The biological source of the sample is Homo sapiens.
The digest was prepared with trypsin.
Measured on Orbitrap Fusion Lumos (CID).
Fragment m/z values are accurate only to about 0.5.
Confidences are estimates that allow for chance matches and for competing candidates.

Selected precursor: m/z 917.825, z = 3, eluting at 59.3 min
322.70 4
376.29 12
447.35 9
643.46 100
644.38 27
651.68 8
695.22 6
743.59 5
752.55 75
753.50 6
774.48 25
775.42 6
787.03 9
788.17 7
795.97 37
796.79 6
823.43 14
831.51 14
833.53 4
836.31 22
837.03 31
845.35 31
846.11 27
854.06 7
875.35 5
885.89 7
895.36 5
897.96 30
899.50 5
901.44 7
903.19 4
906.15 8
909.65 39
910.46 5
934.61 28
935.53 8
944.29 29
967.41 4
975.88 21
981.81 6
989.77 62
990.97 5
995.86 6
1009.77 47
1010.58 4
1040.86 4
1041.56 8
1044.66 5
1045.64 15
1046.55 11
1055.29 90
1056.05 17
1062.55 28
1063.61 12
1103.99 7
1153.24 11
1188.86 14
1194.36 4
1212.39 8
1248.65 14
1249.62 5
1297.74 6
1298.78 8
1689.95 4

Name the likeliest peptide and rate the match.
(tmt)-VK(tmt)TEQQESDSVQC(cam)MPVAK(tmt) (prob. 0.99)

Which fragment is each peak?
ion	m/z
y1	376.29
y2	447.35
y4	643.46
y4 isotope	644.38
b7^2+	651.68
b9-18^2+	743.59
b9^2+	752.55
y5	774.48
y5 isotope	775.42
b10-18^2+	787.03
b10^2+	795.97
b11^2+	845.35
b4-17	899.50
b12^2+	909.65
y6	934.61
y6 isotope	935.53
b13^2+	989.77
b5	1044.66
y7-17	1045.64
y7-17 isotope	1046.55
b14^2+	1055.29
y7	1062.55
y7 isotope	1063.61
b16^2+	1153.24
b17^2+	1188.86
y17^2+	1212.39
y9	1248.65
y9 isotope	1249.62
b11	1689.95

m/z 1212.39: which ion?
The ion y17^2+ gives the peak at m/z 1212.39; it corresponds to the last 17 residues (KTEQQESDSVQCMPVAK), charge 2+.

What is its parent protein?
Nucleus accumbens-associated protein 1 (NACC1, Q96RE7), residues 166 to 183.

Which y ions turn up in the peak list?
y1, y2, y4, y5, y6, y7, y9 and y17.

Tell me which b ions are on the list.
b5, b7, b9, b10, b11, b12, b13, b14, b16 and b17.